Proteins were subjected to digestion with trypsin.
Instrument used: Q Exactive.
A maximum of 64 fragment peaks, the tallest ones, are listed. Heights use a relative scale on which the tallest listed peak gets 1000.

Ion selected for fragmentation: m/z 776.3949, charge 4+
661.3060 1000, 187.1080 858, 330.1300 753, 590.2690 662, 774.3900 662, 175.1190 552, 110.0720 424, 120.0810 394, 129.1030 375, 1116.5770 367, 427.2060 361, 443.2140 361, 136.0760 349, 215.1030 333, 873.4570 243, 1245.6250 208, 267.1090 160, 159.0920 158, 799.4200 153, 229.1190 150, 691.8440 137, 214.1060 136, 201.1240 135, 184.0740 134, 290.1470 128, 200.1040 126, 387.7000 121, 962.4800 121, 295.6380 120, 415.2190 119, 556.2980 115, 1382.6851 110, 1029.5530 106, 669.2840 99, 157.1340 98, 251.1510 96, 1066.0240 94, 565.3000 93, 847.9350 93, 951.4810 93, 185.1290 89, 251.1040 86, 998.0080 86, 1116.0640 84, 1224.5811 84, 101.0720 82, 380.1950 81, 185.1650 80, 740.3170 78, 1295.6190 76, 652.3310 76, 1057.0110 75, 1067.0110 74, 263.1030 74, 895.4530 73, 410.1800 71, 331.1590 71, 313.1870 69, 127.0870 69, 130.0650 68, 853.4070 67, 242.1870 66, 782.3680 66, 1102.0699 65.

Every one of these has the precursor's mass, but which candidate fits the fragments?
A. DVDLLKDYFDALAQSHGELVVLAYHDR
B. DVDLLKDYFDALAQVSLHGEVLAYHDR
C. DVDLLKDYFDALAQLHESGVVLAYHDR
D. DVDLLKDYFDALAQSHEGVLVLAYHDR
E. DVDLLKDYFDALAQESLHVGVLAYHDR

(C)
Matching the b and y ions to the spectrum gives 21 for A, 20 for B, 26 for C, 20 for D and 21 for E.

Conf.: 99%
Fragment ions:
- 175.1190: y1
- 290.1470: y2
- 427.2060: y3
- 214.1060: y3^2+
- 590.2690: y4
- 295.6380: y4^2+
- 661.3060: y5
- 331.1590: y5^2+
- 774.3900: y6
- 387.7000: y6^2+
- 873.4570: y7
- 1029.5530: y9
- 1116.5770: y10
- 1245.6250: y11
- 1382.6851: y12
- 691.8440: y12^2+
- 847.9350: y15^2+
- 215.1030: b2
- 330.1300: b3
- 443.2140: b4
- 556.2980: b5
- 799.4200: b7
- 962.4800: b8
- 1224.5811: b10
- 1295.6190: b11
- 1066.0240: b19^2+
- 410.1800: y3-NH3
- 1057.0110: b19-H2O^2+
- 187.1080: a2
- 415.2190: a4
- 157.1340: internal AL-CO
- 185.1290: internal AL
- 200.1040: internal AQ
- 201.1240: internal DL-CO
- 229.1190: internal DL
- 242.1870: internal LK
- 251.1510: internal LH
- 263.1030: internal FD
- 267.1090: internal HE
- 313.1870: internal LAQ
- 380.1950: internal LHE
- 101.0720: Imm-Q
- 110.0720: Imm-H
- 120.0810: Imm-F
- 136.0760: Imm-Y